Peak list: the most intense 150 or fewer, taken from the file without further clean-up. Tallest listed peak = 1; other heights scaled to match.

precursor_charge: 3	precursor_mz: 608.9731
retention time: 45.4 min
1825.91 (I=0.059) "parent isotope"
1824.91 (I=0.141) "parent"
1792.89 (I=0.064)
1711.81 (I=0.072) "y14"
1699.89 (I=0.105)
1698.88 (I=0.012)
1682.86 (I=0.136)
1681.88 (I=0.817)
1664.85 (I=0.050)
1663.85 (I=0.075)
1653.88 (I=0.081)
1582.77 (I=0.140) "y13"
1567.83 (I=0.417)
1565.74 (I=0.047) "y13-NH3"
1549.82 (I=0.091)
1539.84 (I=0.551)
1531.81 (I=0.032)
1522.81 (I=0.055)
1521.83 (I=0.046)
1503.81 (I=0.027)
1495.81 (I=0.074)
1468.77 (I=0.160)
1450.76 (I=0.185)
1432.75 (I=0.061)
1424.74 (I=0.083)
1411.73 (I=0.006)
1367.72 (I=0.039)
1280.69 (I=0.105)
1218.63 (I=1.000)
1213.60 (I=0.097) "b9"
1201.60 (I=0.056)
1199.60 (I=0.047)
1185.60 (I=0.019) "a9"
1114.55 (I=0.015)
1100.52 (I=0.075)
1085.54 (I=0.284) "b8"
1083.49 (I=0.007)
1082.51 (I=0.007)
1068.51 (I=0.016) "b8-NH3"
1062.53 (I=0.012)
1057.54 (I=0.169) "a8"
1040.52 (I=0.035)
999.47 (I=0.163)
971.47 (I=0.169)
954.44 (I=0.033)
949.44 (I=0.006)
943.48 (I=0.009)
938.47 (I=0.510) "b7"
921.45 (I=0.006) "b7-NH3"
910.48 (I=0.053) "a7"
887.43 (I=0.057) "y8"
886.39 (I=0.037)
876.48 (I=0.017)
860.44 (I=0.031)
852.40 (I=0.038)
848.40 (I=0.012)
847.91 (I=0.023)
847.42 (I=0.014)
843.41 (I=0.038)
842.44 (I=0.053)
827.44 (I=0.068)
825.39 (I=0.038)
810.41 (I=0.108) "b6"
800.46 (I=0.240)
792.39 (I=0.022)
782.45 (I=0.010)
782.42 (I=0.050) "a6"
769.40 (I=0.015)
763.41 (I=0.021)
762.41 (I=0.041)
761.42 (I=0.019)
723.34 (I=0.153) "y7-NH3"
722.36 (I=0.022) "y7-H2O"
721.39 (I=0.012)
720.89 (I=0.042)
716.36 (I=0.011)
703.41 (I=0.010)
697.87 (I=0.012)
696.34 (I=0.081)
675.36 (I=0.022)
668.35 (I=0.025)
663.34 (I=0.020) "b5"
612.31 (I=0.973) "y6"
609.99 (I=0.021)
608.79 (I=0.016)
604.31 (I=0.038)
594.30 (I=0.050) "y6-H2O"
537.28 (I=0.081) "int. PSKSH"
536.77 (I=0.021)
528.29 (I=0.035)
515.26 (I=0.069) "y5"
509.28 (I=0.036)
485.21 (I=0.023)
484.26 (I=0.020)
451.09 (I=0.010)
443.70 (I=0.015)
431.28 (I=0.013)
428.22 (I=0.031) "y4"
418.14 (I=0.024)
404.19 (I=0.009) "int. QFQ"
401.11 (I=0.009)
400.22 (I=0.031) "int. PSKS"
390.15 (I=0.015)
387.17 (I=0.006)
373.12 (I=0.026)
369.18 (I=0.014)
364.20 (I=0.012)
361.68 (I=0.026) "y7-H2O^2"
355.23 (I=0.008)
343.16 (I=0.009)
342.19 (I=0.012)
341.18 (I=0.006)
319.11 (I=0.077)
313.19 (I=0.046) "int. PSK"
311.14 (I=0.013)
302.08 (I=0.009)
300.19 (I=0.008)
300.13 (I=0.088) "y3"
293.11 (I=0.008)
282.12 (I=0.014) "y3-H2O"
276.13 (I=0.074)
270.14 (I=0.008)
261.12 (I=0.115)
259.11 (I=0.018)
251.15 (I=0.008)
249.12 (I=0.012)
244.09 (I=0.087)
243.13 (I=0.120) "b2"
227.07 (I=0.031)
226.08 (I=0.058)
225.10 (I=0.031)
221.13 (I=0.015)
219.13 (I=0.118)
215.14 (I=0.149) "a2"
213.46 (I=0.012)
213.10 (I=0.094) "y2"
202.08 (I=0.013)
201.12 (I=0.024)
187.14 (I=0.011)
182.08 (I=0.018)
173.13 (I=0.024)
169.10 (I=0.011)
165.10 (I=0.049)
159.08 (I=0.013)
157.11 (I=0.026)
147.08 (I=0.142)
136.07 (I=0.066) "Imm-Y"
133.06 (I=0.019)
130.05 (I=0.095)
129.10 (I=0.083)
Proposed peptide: LEYRTFQFQPSKSHG (99%)
Modified residues: none; Theoretical neutral mass: 1823.8955 Da; Precursor mass error: +1.1 ppm; Bonds covered: 11 of 14; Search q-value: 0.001; Precursor neutral mass: 1823.897 Da; Residues the ladder does not order: Y3-T5, H14-G15

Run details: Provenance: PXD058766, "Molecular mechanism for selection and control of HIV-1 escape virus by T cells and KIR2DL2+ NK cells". Organisms in this study: Homo sapiens and Human immunodeficiency virus 1. Sample conditions: strain: CD4.221-C*12:02; material: B lymphoblastoid cells; treatment: HIV-1 NL4-3 infection; genotype: virus wild type; time: 3 days post infection; extract: HLA class I peptides (W6/32 immunoprecipitation); fraction: odd fraction pool. Protease treatment was omitted before the peptides were measured. MS/MS acquired on Q Exactive HF.